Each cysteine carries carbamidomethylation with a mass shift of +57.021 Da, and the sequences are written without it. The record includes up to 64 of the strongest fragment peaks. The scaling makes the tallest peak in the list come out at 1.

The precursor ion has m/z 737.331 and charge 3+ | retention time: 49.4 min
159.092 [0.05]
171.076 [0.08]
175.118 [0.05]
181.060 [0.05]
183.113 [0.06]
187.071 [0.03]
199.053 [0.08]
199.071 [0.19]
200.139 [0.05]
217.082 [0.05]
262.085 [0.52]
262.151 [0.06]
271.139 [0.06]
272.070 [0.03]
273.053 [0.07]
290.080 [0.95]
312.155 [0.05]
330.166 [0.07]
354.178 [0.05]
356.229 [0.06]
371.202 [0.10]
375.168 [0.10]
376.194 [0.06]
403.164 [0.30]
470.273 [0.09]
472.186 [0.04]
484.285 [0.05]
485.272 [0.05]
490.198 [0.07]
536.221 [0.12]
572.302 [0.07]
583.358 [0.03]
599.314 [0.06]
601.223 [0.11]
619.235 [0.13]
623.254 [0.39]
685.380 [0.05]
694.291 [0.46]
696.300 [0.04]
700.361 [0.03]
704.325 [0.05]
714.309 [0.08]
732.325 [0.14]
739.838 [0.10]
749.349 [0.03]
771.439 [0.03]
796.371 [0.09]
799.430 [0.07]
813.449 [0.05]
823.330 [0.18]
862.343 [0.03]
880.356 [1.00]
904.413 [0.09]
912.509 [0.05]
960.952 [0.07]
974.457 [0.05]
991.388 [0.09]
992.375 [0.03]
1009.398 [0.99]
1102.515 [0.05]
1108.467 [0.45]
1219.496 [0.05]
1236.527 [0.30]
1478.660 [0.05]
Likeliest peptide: CEISELK[GG]QVEGEASCNSR
Conf.: 99%
Chemical formula: C86H144N28O36S2
Matched intensity: 90%
Cleavages seen: 16 of 17
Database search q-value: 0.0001
Taxon: Mus musculus
Measured neutral mass: 2208.971 Da
Marked peaks:
175.118 → y1
187.071 → internal-EG
199.071 → internal-SE-H2O
217.082 → internal-SE
262.085 → a2
262.151 → y2
272.070 → b2-H2O
290.080 → b2
312.155 → internal-EIS-H2O
330.166 → internal-EIS
356.229 → internal-LK[GG]
371.202 → internal-K[GG]Q
375.168 → a3
376.194 → y3
403.164 → b3
470.273 → internal-K[GG]QV
472.186 → b4-H2O
484.285 → internal-LK[GG]Q
485.272 → internal-ELK[GG]
490.198 → b4
536.221 → y4
572.302 → internal-SELK[GG]
583.358 → internal-LK[GG]QV
599.314 → internal-K[GG]QVE
601.223 → b5-H2O
619.235 → b5
623.254 → y5
694.291 → y6
704.325 → a6
714.309 → b6-H2O
732.325 → b6
739.838 → y12++
796.371 → y13++
823.330 → y7
862.343 → y8-H2O
880.356 → y8
904.413 → y15++
960.952 → y16++
974.457 → b7
991.388 → y9-H2O
992.375 → y9-NH3
1009.398 → y9
1102.515 → b8
1108.467 → y10
1219.496 → y11-NH3
1236.527 → y11
1478.660 → y12

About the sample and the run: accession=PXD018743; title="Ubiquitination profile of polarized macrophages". The sample was prepared from Mus musculus. Conditions of this sample: material: macrophages; treatment: vehicle (PBS); extract: K-ε-GG ubiquitin remnant peptide enrichment. Protein cleavage by trypsin. Data were collected with HCD fragmentation on Q Exactive.